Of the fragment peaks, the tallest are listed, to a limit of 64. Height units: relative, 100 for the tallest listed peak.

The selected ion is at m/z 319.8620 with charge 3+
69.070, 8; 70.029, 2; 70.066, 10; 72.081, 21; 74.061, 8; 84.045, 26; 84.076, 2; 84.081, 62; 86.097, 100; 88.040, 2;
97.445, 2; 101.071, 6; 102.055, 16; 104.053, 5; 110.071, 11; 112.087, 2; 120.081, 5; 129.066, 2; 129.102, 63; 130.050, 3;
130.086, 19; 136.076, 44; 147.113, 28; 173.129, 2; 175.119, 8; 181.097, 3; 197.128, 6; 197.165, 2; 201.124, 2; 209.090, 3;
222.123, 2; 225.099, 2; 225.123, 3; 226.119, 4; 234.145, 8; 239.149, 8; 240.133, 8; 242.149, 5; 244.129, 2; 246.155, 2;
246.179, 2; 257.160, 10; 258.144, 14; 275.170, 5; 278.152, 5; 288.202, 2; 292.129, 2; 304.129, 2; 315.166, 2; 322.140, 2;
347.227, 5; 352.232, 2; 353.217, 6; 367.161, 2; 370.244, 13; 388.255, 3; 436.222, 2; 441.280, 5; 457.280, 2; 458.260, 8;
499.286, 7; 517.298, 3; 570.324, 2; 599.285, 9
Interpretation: KQLAEIQK
Confidence in the match: 0.99
Molecular formula: C42H76N12O13
Mass error: -1.4 ppm
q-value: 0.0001
From protein: Merozoite surface protein 1 (PBANKA_0831000, A0A509ALB2)
Location: 241-248
Species: Plasmodium berghei
Order taken from the database: K1-Q2
What each peak is: imm L/I = 86.097 | y1-H2O = 129.102 | imm K-NH3 = 84.081 | y1 = 147.113 | imm E-H2O = 84.045 | y1-NH3 = 130.086 | imm E = 102.055 | y2-NH3 = 258.144 | b3 = 370.244 | b2 = 257.160 | y1(2+) = 74.061 | b2-H2O = 239.149 | b2-NH3 = 240.133 | y4-H2O = 499.286 | imm Q = 101.071 | b3-NH3 = 353.217 | b4 = 441.280 | b2-H2O(2+) = 120.081 | y2 = 275.170 | y3 = 388.255 | y4 = 517.298 | b5 = 570.324 | b3-H2O = 352.232

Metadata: The peptides come from proteins digested with trypsin. The peptides were measured on Q Exactive Plus.